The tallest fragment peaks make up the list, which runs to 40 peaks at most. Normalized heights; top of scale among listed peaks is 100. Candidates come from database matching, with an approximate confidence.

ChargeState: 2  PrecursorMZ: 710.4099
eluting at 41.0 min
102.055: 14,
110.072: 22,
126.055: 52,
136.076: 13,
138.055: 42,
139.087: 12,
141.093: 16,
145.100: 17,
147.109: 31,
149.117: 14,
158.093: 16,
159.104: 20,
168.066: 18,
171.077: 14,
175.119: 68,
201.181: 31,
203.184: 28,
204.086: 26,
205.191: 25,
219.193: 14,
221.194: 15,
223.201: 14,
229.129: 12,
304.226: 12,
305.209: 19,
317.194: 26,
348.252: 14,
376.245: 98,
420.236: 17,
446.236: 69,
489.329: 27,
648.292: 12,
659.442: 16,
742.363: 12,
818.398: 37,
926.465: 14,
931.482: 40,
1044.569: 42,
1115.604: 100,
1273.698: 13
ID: (itraq8)-AILGISDEAAR
Match probability: 99%
Molecular formula: C54[13C]7H106N17[15N]O20
Calculated mass: 1418.8036 Da
Precursor mass error: +1.2 ppm
Matched intensity: 45%
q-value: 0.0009
Measured neutral mass: 1418.805 Da
Order not fixed by the main ion series: S6-D7
What each peak is: 376.245 b1, 446.236 y4, 175.119 y1, 1044.569 y10, 931.482 y9, 818.398 y8, 489.329 b2, 317.194 y3, 659.442 b4, 158.093 y1-NH3, 348.252 a1, 102.055 Imm-E, 648.292 y6, 229.129 y2-NH3

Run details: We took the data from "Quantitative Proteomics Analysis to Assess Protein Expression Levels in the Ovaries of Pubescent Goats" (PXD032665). Sample origin: Capra hircus. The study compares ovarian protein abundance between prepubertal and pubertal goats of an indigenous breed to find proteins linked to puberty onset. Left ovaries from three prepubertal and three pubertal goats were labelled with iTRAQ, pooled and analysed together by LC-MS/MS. The sample: strain: Anhui white goat; material: ovary; itraq mix: prepubertal and pubertal ovaries. Enzyme used for proteolysis: trypsin. Spectra from Q Exactive HF.